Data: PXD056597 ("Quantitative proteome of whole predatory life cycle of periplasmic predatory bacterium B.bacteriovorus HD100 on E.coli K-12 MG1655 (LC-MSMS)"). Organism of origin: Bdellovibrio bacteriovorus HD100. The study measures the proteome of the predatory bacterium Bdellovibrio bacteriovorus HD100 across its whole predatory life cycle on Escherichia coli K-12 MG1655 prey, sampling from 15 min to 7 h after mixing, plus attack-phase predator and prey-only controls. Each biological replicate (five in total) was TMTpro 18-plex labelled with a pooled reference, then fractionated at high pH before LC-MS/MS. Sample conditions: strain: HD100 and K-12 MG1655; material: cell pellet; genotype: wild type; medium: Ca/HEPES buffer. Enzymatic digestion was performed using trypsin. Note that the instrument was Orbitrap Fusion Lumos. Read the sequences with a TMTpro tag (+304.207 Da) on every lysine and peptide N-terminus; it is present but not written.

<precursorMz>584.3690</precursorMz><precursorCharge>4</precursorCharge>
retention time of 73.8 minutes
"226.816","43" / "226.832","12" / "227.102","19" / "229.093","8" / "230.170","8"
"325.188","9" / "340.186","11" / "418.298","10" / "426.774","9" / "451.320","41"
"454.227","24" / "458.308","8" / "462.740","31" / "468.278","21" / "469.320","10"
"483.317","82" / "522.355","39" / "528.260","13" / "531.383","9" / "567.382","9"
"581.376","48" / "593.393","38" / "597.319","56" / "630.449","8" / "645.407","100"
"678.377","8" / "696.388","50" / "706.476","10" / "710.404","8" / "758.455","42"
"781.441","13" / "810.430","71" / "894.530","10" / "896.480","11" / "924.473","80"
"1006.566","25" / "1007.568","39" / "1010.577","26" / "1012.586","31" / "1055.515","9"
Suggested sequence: DKIPVQPELLAAK (99%)
PTMs: only the fixed ones
Elemental formula: C89[13C]21H187N19[15N]6O28
Calculated mass: 2333.4504 Da
Share of listed intensity explained: 41%
Bonds covered: 9 of 12
Source protein: Uncharacterized protein (Bd0082, Q6MRJ7)
Taxon: Bdellovibrio bacteriovorus
Neutral mass: 2333.447 Da
Assignments:
"226.816","43" none / "226.832","12" none / "227.102","19" none / "229.093","8" none / "230.170","8" none
"325.188","9" PVQ internal / "340.186","11" PEL internal / "418.298","10" none / "426.774","9" b2^2 / "451.320","41" y1
"454.227","24" VQPE internal / "458.308","8" none / "462.740","31" none / "468.278","21" none / "469.320","10" none
"483.317","82" b3^2 / "522.355","39" y2 / "528.260","13" none / "531.383","9" none / "567.382","9" none
"581.376","48" b5^2 / "593.393","38" y3 / "597.319","56" none / "630.449","8" none / "645.407","100" b6^2
"678.377","8" none / "696.388","50" none / "706.476","10" y4 / "710.404","8" none / "758.455","42" b8^2
"781.441","13" none / "810.430","71" none / "894.530","10" none / "896.480","11" none / "924.473","80" none
"1006.566","25" none / "1007.568","39" none / "1010.577","26" none / "1012.586","31" none / "1055.515","9" none